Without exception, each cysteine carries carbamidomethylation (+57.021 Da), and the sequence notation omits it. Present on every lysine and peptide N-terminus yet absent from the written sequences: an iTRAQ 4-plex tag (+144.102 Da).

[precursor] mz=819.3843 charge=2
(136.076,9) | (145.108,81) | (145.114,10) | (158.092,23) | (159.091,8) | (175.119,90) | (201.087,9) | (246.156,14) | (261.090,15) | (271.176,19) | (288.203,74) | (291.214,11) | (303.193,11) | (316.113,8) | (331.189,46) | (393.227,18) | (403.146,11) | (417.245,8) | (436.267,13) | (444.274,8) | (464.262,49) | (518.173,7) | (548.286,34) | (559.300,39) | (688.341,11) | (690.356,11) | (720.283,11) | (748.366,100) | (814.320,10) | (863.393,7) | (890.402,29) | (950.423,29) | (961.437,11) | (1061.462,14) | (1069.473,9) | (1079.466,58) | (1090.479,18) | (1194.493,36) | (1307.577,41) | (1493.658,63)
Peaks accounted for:
y6: 748.366
y1: 175.119
tag ion: 145.108
y2: 288.203
y9: 1079.466
b1: 331.189
y11: 1307.577
b3: 559.300
y10: 1194.493
y4: 548.286
y8: 950.423
b6: 890.402
y1-NH3: 158.092
y2-NH3: 271.176
b8: 1090.479
internal-EM: 261.090
y9-H2O: 1061.462
b7: 961.437
internal-ESDA: 403.146
a1: 303.193
b4: 688.341
internal-AE: 201.087
y3: 417.245
b2: 444.274
internal-DAE: 316.113
Imm-W: 159.091
y7: 863.393
Peptide call: WLDESDAEMELR
Confidence: 99%
Alternative assignments: none in contention
Modifications: only the fixed ones | Formula: C67[13C]3H108N17[15N]O25S | Error: +1.0 ppm | Share of listed intensity explained: 78% | Backbone bonds with an ion: 11 of 11 | Protein: Very-long-chain (3R)-3-hydroxyacyl-CoA dehydratase 3 (Hacd3, Q8K2C9) | Residues: 110-121 | Taxon: Mus musculus

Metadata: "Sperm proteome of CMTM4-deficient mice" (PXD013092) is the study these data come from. Species sampled: Mus musculus. Sample conditions: material: sperm; itraq mix: Cmtm4 knockout and wild type. The sample was digested using trypsin. Data acquired on Q Exactive.